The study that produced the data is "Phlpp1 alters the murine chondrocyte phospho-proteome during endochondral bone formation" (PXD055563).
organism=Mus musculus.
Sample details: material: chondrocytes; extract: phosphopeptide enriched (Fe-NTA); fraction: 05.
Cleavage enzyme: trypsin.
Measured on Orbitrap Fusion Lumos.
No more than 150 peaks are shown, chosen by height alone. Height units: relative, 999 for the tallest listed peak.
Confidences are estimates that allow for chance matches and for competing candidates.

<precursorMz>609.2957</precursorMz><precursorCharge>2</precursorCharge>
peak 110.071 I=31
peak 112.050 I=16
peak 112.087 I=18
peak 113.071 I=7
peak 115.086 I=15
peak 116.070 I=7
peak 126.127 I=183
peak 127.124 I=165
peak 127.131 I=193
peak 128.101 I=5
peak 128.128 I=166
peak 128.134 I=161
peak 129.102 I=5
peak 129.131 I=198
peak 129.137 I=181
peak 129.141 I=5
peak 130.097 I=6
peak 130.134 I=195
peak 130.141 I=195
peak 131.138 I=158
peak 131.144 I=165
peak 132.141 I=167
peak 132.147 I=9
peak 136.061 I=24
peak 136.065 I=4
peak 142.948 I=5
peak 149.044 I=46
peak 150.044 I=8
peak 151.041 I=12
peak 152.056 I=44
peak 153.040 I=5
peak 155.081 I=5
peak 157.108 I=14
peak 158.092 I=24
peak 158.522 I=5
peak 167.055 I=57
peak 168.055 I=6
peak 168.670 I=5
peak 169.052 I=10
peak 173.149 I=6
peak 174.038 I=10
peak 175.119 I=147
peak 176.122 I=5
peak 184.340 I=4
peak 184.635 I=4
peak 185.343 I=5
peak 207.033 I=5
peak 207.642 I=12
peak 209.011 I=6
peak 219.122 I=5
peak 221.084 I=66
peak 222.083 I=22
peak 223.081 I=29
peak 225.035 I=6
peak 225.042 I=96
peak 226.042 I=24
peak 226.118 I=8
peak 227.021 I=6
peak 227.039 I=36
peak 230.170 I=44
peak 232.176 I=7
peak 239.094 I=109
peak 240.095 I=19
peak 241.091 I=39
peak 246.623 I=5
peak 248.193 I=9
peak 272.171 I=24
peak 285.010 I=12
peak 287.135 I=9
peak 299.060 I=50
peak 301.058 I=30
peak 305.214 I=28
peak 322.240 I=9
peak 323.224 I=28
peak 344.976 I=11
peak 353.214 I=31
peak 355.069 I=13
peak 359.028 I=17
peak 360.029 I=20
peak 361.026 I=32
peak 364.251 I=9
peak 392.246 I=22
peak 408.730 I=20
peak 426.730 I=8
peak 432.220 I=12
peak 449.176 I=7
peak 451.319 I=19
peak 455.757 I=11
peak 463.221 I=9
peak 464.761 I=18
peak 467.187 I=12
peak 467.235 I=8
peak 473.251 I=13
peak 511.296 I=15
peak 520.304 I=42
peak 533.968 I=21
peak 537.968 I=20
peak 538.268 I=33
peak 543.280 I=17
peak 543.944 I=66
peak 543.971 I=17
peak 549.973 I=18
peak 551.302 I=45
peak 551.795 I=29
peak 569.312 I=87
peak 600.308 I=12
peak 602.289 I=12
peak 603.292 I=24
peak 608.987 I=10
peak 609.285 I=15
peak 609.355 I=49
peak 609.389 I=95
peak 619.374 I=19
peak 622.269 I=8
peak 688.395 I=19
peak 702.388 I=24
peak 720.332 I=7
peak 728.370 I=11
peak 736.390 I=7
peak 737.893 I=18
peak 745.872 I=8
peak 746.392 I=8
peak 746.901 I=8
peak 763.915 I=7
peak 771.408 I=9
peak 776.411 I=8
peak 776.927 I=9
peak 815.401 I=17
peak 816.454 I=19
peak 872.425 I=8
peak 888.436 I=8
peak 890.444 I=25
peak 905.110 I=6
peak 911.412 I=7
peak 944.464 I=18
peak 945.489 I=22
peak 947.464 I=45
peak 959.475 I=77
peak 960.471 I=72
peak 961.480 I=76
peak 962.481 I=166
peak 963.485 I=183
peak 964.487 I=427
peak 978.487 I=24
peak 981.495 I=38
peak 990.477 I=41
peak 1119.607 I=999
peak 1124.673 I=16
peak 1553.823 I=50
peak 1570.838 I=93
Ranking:
  (tmtpro)-SQVS(ph)QER	90%
Mods: a TMTpro tag on the N-terminus and phosphorylation on S4
Formula: C40[13C]7H82N13[15N]2O20P
Matched intensity: 37%
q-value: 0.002
Observed mass: 1216.577 Da
Order not shown by the fragments: Q5-E6
Fragment assignments:
112.087 imm R-NH3
126.127 reporter ion
127.124 reporter ion
127.131 reporter ion
128.128 reporter ion
128.134 reporter ion
129.131 reporter ion
129.137 reporter ion
129.141 reporter ion
130.134 reporter ion
130.141 reporter ion
131.138 reporter ion
131.144 reporter ion
132.141 reporter ion
132.147 reporter ion
157.108 y1-H2O
158.092 y1-NH3
175.119 y1
176.122 y1 isotope
287.135 y2-NH3
305.214 cleaved tag
364.251 a1
392.246 b1
432.220 y3
520.304 b2
600.308 y5-H3PO4
619.374 b3
688.395 b4-H3PO4
728.370 y6-H3PO4
816.454 b5-H3PO4
945.489 b6-H3PO4